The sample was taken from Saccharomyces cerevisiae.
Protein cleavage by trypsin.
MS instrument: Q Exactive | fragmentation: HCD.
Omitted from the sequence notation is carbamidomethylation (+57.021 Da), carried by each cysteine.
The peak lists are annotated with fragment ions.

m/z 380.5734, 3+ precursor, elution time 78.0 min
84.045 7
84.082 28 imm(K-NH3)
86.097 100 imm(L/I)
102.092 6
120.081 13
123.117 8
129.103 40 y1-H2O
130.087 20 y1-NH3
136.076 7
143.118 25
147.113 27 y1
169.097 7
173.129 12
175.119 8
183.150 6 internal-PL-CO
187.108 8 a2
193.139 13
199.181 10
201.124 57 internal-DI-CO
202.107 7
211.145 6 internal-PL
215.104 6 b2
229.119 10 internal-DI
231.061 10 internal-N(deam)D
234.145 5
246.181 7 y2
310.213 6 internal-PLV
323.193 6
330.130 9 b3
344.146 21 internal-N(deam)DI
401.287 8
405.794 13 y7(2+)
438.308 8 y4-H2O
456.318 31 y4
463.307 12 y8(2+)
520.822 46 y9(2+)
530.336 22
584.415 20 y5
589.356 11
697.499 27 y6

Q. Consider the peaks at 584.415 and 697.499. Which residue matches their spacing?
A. Measured gap 113.084 versus residue mass 113.084: a match to leucine or isoleucine (L/I).

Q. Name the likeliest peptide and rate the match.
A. VN(deam)DIIKPLVK [high, 99%]

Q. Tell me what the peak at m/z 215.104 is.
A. The ion b2 gives the peak at m/z 215.104; it corresponds to the first 2 residues (VN), charge 1+.

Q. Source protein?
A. RNA polymerase II-associated protein 1 (PAF1, P38351), residues 315 to 324.